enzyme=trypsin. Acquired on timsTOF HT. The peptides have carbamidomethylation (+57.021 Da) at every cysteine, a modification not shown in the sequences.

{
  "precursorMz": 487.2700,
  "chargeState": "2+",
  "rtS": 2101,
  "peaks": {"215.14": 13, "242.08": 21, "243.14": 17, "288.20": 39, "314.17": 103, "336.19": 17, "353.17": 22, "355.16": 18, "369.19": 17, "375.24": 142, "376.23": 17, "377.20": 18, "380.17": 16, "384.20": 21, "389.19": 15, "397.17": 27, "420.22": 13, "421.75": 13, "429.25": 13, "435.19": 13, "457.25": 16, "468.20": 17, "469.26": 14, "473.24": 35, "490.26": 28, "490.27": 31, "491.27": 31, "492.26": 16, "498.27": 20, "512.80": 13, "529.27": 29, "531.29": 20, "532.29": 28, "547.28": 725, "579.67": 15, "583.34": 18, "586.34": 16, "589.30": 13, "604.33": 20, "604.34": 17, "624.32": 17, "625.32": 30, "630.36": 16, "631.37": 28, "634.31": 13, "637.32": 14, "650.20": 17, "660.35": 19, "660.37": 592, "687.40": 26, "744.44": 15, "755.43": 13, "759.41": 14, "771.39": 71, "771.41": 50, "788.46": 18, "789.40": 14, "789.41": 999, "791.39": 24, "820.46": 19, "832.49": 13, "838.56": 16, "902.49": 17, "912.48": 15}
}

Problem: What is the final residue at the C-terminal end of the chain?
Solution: R, arginine.

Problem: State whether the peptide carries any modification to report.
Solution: None.

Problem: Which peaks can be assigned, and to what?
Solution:
y7	789.41
y5	547.28
y6	660.37
y3	375.24
b3	314.17
y7-H2O	771.41
y2	288.20
y4-NH3	473.24
y4	490.27
y5-H2O	529.27
y8	902.49
int IE	243.14

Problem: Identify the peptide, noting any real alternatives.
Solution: AIEIGDSLR, 99%